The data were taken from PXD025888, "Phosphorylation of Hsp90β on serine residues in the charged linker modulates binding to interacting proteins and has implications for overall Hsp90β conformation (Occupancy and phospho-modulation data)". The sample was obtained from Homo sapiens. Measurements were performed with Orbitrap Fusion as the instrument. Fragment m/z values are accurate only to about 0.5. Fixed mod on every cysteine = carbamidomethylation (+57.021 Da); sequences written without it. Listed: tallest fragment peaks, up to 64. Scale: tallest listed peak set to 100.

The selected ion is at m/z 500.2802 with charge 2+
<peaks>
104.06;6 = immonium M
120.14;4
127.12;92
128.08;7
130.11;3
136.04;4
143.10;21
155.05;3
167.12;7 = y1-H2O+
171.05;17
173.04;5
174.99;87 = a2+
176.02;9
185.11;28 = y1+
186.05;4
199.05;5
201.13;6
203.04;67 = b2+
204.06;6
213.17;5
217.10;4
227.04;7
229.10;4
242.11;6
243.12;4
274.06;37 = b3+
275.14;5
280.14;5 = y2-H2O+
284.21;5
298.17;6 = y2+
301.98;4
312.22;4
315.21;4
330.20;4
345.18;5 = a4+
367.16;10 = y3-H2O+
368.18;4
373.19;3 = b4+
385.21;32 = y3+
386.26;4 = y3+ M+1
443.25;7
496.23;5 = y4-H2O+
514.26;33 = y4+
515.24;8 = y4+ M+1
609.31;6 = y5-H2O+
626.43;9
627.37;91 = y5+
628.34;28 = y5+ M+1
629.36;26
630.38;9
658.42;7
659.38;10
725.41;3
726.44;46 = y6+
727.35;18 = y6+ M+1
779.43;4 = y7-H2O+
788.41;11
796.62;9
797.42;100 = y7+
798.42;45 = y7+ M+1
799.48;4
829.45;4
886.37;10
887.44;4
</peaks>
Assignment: AMAVLESLR[+10.0083]
P(correct): 0.99
Modified residues: a heavy SILAC label on R9; Error: +0.0 ppm; Cleavages seen: 7 of 8; Measured neutral mass: 998.546 Da; Residues whose order the peaks leave open: A1-M2